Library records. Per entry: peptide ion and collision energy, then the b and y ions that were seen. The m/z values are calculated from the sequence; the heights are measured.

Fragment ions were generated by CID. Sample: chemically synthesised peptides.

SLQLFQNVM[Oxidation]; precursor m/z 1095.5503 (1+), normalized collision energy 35
329.182  1 (b3)
379.165  1 (y3)
442.266  3 (b4)
507.223  10 (y4)
589.334  7 (b5)
654.292  8 (y5)
717.393  10 (b6)
767.376  9 (y6)
831.436  16 (b7)
895.434  17 (y7)
930.504  100 (b8)
1008.518  1 (y8)

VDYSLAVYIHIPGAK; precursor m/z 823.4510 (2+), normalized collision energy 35
275.171  2 (y3)
372.224  66 (y4)
378.166  2 (b3)
449.761  2 (y8^2)
465.198  3 (b4)
485.308  18 (y5)
499.295  2 (y9^2)
578.282  5 (b5)
581.301  1 (b10^2)
591.356  5 (y11^2)
622.367  31 (y6)
634.872  15 (y12^2)
649.319  19 (b6)
714.880  2 (b13^2)
716.403  58 (y13^2)
735.451  31 (y7)
748.388  11 (b7)
750.398  3 (b14^2)
773.917  10 (y14^2)
898.515  100 (y8)
911.451  10 (b8)
997.583  52 (y9)
1024.535  9 (b9)
1068.620  62 (y10)
1161.594  33 (b10)
1181.704  11 (y11)
1268.736  6 (y12)
1274.678  86 (b11)
1371.731  2 (b12)
1428.752  1 (b13)
1431.799  2 (y13)
1499.789  5 (b14)

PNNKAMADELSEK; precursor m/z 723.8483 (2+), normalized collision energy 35
212.103  2 (b2)
276.155  2 (y2)
326.146  11 (b3)
360.674  1 (y6^2)
363.187  12 (y3)
364.181  2 (b7^2)
396.193  1 (y7^2)
454.241  28 (b4)
461.713  1 (y8^2)
476.271  16 (y4)
486.216  1 (b9^2)
497.232  2 (y9^2)
525.278  14 (b5)
542.758  2 (b10^2)
561.279  3 (y10^2)
586.274  3 (b11^2)
605.314  43 (y5)
618.300  19 (y11^2)
650.796  6 (b12^2)
656.318  14 (b6)
675.322  22 (y12^2)
727.356  1 (b7)
791.378  30 (y7)
842.383  24 (b8)
922.419  61 (y8)
971.425  11 (b9)
993.456  100 (y9)
1084.509  13 (b10)
1121.551  14 (y10)
1171.541  8 (b11)
1235.594  15 (y11)
1300.584  9 (b12)
1349.637  1 (y12)

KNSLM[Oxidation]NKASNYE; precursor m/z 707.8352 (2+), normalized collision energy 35
243.145  8 (b2)
311.124  33 (y2)
330.177  5 (b3)
356.169  2 (y6^2)
413.190  2 (y7^2)
416.721  1 (b7^2)
425.167  9 (y3)
443.261  15 (b4)
452.239  4 (b8^2)
486.708  6 (y8^2)
495.755  11 (b9^2)
512.199  20 (y4)
543.250  2 (y9^2)
552.777  30 (b10^2)
583.236  10 (y5)
590.297  17 (b5)
634.309  100 (b11^2)
643.788  28 (y11^2)
711.331  5 (y6)
825.374  34 (y7)
832.435  38 (b7)
903.472  32 (b8)
972.409  30 (y8)
990.504  25 (b9)
1085.493  10 (y9)
1104.547  16 (b10)
1172.525  25 (y10)
1267.610  1 (b11)
1286.568  42 (y11)

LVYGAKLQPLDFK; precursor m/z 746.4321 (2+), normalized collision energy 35
213.160  1 (b2)
294.181  39 (y2)
373.234  1 (b7^2)
374.205  1 (y6^2)
376.223  4 (b3)
409.208  7 (y3)
433.245  3 (b4)
437.263  6 (b8^2)
494.795  4 (y8^2)
504.282  42 (b5)
522.292  2 (y4)
530.313  12 (y9^2)
542.332  1 (b10^2)
558.824  7 (y10^2)
599.845  2 (b11^2)
619.345  63 (y5)
632.377  8 (b6)
640.356  100 (y11^2)
673.379  1 (b12^2)
689.890  13 (y12^2)
747.404  1 (y6)
860.488  37 (y7)
873.519  37 (b8)
970.572  15 (b9)
988.583  27 (y8)
1059.620  8 (y9)
1083.656  9 (b10)
1116.641  18 (y10)
1198.683  68 (b11)
1279.704  18 (y11)
1345.751  6 (b12)
1378.773  1 (y12)

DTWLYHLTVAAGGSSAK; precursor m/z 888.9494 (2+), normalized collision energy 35
305.182  2 (y3)
374.203  1 (y9^2)
392.214  2 (y4)
403.161  14 (b3)
424.727  1 (y10^2)
449.235  4 (y5)
481.269  1 (y11^2)
506.257  16 (y6)
516.245  16 (b4)
549.799  9 (y12^2)
565.287  1 (b9^2)
577.294  19 (y7)
631.330  11 (y13^2)
636.325  1 (b11^2)
648.331  42 (y8)
664.835  2 (b12^2)
679.309  9 (b5)
687.872  15 (y14^2)
693.346  2 (b13^2)
736.862  1 (b14^2)
747.400  21 (y9)
780.912  33 (y15^2)
816.367  35 (b6)
831.436  58 (y16^2)
848.447  81 (y10)
929.452  37 (b7)
961.531  61 (y11)
1030.499  12 (b8)
1098.590  100 (y12)
1129.568  11 (b9)
1200.605  20 (b10)
1261.654  58 (y13)
1271.642  12 (b11)
1328.663  5 (b12)
1374.738  7 (y14)
1385.685  2 (b13)
1472.717  2 (b14)
1559.749  1 (b15)
1560.817  1 (y15)
1630.786  3 (b16)

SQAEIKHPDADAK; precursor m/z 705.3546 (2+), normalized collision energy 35
216.098  7 (b2)
218.150  10 (y2)
287.135  9 (b3)
329.182  9 (b6^2)
333.177  5 (y3)
377.180  13 (y7^2)
404.214  17 (y4)
416.178  32 (b4)
446.238  1 (b8^2)
519.241  6 (y5)
529.262  42 (b5)
539.270  4 (b10^2)
596.783  33 (b11^2)
597.809  63 (y11^2)
616.294  78 (y6)
632.302  20 (b12^2)
657.357  26 (b6)
661.839  8 (y12^2)
753.353  100 (y7)
794.416  9 (b7)
881.448  38 (y8)
994.532  22 (y9)
1006.495  37 (b9)
1077.532  9 (b10)
1123.574  11 (y10)
1192.559  74 (b11)
1194.611  17 (y11)
1263.596  7 (b12)

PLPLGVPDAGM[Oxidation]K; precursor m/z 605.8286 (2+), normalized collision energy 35
211.144  6 (b2)
294.148  1 (y2)
308.197  1 (b3)
317.647  1 (y6^2)
351.170  1 (y3)
367.181  4 (y7^2)
395.692  1 (y8^2)
421.281  3 (b4)
422.207  5 (y4)
478.302  2 (b5)
500.760  100 (y10^2)
537.234  1 (y5)
557.302  3 (y11^2)
577.371  10 (b6)
634.286  15 (y6)
674.424  1 (b7)
733.355  2 (y7)
789.451  3 (b8)
790.376  10 (y8)
860.488  1 (b9)
903.460  2 (y9)
917.509  1 (b10)
1000.513  25 (y10)
1064.544  1 (b11)
1113.597  1 (y11)

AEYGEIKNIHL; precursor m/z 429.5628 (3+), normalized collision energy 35
132.102  2 (y1)
191.626  1 (y3^2)
201.087  38 (b2)
248.648  1 (y4^2)
269.161  2 (y2)
312.695  1 (y5^2)
364.150  4 (b3)
369.237  13 (y6^2)
382.245  1 (y3)
396.200  1 (b7^2)
421.172  2 (b4)
433.758  1 (y7^2)
462.269  14 (y8^2)
496.288  3 (y4)
543.801  100 (y9^2)
550.214  3 (b5)
624.383  1 (y5)
663.298  1 (b6)
737.467  1 (y6)
791.393  1 (b7)
866.509  1 (y7)
905.436  1 (b8)
923.531  1 (y8)
1018.520  1 (b9)
1086.594  1 (y9)

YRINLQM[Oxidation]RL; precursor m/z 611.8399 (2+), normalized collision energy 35
274.153  1 (b4^2)
282.152  2 (y4^2)
288.203  13 (y2)
320.172  50 (b2)
330.695  2 (b5^2)
394.724  1 (b6^2)
433.256  13 (b3)
435.238  13 (y3)
452.258  6 (y7^2)
468.242  6 (b7^2)
530.308  17 (y8^2)
546.293  100 (b8^2)
547.299  66 (b4)
563.297  28 (y4)
660.383  40 (b5)
676.381  18 (y5)
788.441  66 (b6)
790.424  37 (y6)
903.508  70 (y7)
935.477  17 (b7)
1059.609  2 (y8)
1091.578  1 (b8)

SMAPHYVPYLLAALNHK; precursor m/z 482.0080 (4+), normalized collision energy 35
142.589  1 (y2^2)
147.113  1 (y1)
171.104  1 (y4^3)
218.462  1 (y6^3)
219.080  4 (b2)
256.153  1 (y4^2)
256.157  1 (y7^3)
262.618  1 (b5^2)
284.172  1 (y2)
290.117  1 (b3)
327.190  1 (y6^2)
344.150  1 (b6^2)
348.206  1 (y9^3)
380.557  2 (y10^3)
383.732  1 (y7^2)
387.170  1 (b4)
398.215  2 (y3)
440.274  1 (y8^2)
442.210  1 (b8^2)
467.934  4 (y12^3)
511.299  1 (y4)
523.742  1 (b9^2)
524.229  1 (b5)
545.972  13 (y14^3)
570.332  100 (y10^2)
580.284  2 (b10^2)
582.336  5 (y5)
593.640  1 (b16^3)
619.866  1 (y11^2)
636.826  4 (b11^2)
653.373  2 (y6)
672.344  1 (b12^2)
687.292  1 (b6)
707.863  1 (b13^2)
764.405  1 (b14^2)
766.457  1 (y7)
769.928  1 (y13^2)
786.360  1 (b7)
818.454  1 (y14^2)
879.541  1 (y8)
919.493  1 (y16^2)
1046.476  1 (b9)
1139.657  1 (y10)
1159.560  1 (b10)